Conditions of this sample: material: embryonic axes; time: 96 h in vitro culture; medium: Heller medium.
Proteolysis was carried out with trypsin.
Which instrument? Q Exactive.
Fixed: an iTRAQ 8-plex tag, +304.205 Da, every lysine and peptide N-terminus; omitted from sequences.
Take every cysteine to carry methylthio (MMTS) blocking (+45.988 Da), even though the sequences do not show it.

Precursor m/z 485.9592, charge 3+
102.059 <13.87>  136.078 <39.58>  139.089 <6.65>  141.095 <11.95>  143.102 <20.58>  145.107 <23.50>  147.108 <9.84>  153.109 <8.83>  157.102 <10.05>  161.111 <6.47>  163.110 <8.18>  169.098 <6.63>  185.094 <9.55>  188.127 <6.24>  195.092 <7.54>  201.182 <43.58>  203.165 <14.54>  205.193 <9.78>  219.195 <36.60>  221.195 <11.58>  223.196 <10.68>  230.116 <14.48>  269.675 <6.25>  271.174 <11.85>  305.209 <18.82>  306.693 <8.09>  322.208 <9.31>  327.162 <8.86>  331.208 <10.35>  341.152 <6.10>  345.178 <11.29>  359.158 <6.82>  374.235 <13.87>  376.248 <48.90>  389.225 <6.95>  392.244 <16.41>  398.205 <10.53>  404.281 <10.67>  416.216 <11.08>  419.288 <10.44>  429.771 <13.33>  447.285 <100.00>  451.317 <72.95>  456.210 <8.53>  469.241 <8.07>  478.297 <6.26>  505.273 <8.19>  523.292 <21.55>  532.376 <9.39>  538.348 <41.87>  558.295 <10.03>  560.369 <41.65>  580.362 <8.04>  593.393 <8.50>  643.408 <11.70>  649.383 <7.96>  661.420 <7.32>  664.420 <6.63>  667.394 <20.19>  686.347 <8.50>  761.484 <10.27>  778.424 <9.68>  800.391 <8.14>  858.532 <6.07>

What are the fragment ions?
mz,ion
451.317,y1 +K
538.348,y2 +S
269.675,y2^2
667.394,y3 +E
376.248,b1 +A
447.285,b2 +A
560.369,b3 +I
661.420,b4 +T
649.383,y3-H2O
778.424,y4-NH3
389.225,y4-H2O^2
643.408,b4-H2O
419.288,a2
532.376,a3
305.209,cleaved tag

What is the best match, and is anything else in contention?
  AAITQESK (prob. 0.99)

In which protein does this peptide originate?
Putative glycoside hydrolase family 18, catalytic domain, glycoside hydrolase superfamily (Lalb_Chr13g0301101, A0A6A4PJN2, Lupinus albus), residues 157 to 164; it is shared, with other genes numbering 1.

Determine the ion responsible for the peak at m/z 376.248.
The m/z 376.248 peak is b1, meaning the first residue (A), charge 1+.

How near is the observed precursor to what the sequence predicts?
Against the calculated m/z of 485.9591, the error is +0.2 ppm.